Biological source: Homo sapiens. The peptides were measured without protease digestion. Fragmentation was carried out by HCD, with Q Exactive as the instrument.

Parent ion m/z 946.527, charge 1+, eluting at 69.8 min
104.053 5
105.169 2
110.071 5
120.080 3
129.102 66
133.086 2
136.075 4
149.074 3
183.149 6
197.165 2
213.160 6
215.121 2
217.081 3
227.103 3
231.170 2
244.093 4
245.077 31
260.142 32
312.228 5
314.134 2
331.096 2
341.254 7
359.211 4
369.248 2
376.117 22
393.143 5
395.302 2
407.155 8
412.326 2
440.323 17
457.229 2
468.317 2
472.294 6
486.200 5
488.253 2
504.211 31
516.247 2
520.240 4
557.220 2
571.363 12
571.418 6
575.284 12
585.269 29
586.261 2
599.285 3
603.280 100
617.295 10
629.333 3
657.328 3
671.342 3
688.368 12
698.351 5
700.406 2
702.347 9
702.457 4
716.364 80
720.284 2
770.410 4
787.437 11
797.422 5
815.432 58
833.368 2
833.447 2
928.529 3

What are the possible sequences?
DEMKVLVL
Confidence in the match: 99%

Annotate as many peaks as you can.
| m/z | ion |
|---|---|
| 104.053 | M immonium |
| 213.160 | y2-18 |
| 217.081 | a2 |
| 231.170 | y2 |
| 245.077 | b2 |
| 260.142 | internal-MK |
| 312.228 | internal-VLV |
| 341.254 | internal-KVL |
| 359.211 | internal-MKV |
| 376.117 | b3 |
| 440.323 | internal-KVLV |
| 472.294 | internal-MKVL |
| 486.200 | b4-18 |
| 488.253 | internal-EMKV |
| 504.211 | b4 |
| 571.418 | y5 |
| 575.284 | a5 |
| 585.269 | b5-18 |
| 603.280 | b5 |
| 688.368 | a6 |
| 698.351 | b6-18 |
| 702.457 | y6 |
| 716.364 | b6 |
| 787.437 | a7 |
| 797.422 | b7-18 |
| 815.432 | b7 |